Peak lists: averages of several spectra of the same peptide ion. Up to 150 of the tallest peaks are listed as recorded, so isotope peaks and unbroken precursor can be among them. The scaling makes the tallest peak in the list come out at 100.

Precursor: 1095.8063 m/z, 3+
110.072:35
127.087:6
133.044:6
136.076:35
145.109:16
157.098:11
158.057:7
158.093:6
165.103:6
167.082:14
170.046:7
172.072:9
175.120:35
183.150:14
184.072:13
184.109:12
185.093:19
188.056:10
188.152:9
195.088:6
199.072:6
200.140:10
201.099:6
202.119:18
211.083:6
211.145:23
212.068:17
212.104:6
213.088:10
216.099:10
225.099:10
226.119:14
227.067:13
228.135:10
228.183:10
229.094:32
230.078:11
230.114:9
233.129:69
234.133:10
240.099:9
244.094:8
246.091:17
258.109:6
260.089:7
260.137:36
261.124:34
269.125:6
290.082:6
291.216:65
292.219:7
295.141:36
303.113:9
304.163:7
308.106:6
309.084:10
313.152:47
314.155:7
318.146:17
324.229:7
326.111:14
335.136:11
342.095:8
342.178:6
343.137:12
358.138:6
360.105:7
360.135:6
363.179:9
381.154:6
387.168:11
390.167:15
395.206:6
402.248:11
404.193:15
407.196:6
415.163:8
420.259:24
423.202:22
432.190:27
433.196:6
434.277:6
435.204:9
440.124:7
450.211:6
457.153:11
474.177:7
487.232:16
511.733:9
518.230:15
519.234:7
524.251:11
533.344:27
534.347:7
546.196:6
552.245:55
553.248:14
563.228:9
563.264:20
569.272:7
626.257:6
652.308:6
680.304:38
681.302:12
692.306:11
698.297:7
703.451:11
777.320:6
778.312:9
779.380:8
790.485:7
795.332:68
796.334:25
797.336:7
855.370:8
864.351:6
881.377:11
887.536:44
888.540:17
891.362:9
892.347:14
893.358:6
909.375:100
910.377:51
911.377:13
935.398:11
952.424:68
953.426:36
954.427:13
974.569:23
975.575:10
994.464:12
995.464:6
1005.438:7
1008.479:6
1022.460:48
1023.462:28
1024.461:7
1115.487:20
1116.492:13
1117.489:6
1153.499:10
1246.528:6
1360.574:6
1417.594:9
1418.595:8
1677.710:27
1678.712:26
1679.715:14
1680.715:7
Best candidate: [iTRAQ4plex]-DYEQDNIMNNNIPYGNMYPYEQMER
Estimated confidence: 99%
Chemical formula: C138[13C]3H205N36[15N]O48S3
Calculated monoisotopic mass: 3284.3971 Da
Backbone bonds with an ion: 20 of 24
Stretches of unproven order: N9-I12, P13-Y14
Marked peaks: 175.120 (y(1)), 304.163 (y(2)), 435.204 (y(3)), 563.264 (y(4)), 692.306 (y(5)), 855.370 (y(6)), 952.424 (y(7)), 1115.487 (y(8)), 1246.528 (y(9)), 1360.574 (y(10)), 1417.594 (y(11)), 1677.710 (y(13)), 260.137 (b(1)), 423.202 (b(2)), 552.245 (b(3)), 680.304 (b(4)), 795.332 (b(5)), 909.375 (b(6)), 1022.460 (b(7)), 1153.499 (b(8)), 158.093 (y(1)-NH3), 935.398 (y(7)-NH3), 777.320 (b(5)-H2O), 778.312 (b(5)-NH3), 891.362 (b(6)-H2O), 892.347 (b(6)-NH3), 1005.438 (b(7)-NH3), 395.206 (a(2)), 524.251 (a(3)), 652.308 (a(4)), 881.377 (a(6)), 994.464 (a(7)), 303.113 (int. GNM), 318.146 (int. PYG), 335.136 (int. YGN), 342.178 (int. NNI), 343.137 (int. NNN), 358.138 (int. QDN), 360.135 (int. MNN), 390.167 (int. PYE), 432.190 (int. PYGN), 474.177 (int. MNNN), 518.230 (int. PYEQ), 563.228 (int. PYGNM), 136.076 (imm Y), 145.109 (intact tag), 433.196 (int. PYGN isotope), 519.234 (int. PYEQ isotope), 553.248 (b(3) isotope), 681.302 (b(4) isotope), 796.334 (b(5) isotope), 797.336 (b(5) 2nd isotope), 893.358 (b(6)-NH3 isotope), 910.377 (b(6) isotope), 911.377 (b(6) 2nd isotope), 953.426 (y(7) isotope), 954.427 (y(7) 2nd isotope), 995.464 (a(7) isotope), 1023.462 (b(7) isotope), 1024.461 (b(7) 2nd isotope), 1116.492 (y(8) isotope), 1117.489 (y(8) 2nd isotope), 1418.595 (y(11) isotope), 1678.712 (y(13) isotope), 1679.715 (y(13) 2nd isotope), 1680.715 (y(13) 3rd isotope)

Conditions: This sample is of Plasmodium falciparum origin. The spectra were recorded with HCD fragmentation.